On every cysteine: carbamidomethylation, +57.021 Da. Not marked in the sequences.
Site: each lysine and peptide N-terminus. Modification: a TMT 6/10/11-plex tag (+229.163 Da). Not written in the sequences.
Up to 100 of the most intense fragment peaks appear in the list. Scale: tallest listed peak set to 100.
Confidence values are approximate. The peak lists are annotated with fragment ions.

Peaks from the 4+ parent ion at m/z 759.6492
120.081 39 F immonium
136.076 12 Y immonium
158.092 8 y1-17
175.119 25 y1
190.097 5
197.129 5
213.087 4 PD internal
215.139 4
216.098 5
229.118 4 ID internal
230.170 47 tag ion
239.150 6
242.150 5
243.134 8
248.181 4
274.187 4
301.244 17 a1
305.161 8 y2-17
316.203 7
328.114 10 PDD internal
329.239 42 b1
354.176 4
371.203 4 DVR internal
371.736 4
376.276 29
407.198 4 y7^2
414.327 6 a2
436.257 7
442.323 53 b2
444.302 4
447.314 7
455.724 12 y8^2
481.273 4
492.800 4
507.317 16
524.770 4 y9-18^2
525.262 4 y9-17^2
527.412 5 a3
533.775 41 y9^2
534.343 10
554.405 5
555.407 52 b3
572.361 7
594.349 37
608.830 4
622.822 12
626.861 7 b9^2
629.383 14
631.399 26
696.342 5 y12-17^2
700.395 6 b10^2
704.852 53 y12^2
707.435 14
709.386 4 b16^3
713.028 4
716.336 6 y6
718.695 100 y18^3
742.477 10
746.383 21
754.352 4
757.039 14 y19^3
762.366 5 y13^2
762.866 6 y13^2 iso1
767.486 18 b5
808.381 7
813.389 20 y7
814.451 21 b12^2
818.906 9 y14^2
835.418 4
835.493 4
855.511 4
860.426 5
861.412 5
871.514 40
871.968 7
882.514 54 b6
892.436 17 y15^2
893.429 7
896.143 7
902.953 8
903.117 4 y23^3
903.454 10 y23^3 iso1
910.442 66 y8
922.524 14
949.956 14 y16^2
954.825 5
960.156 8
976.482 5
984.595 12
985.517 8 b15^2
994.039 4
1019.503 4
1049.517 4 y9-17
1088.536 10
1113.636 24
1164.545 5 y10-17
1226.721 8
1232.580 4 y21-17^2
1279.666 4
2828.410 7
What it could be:
  VILPDDVRDFIDNLDRPPGSSYFR (prob. 99%)
Elemental formula: C134[13C]4H212N35[15N]O41 | Share of listed intensity explained: 63% | Bond coverage: 15 of 23 | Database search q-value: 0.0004 | Protein match: Rab-like protein 6 (RABL6, Q3YEC7) | Protein positions: 185-208 | Neutral mass: 3034.568 Da

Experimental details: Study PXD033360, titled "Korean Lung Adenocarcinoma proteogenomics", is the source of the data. In terms of species, the sample is from Homo sapiens. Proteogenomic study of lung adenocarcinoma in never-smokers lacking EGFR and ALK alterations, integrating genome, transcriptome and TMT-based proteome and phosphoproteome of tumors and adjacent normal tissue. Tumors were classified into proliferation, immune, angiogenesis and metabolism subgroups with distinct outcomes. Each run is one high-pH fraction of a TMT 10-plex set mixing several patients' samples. Sample details: material: lung tissue; clinical group: never-smoker lung adenocarcinoma without EGFR or ALK alteration; extract: tryptic peptides, high-pH reversed-phase fraction, global proteome; fraction: 11. The enzyme used for digestion was trypsin. Spectra from Q Exactive, fragmentation method HCD.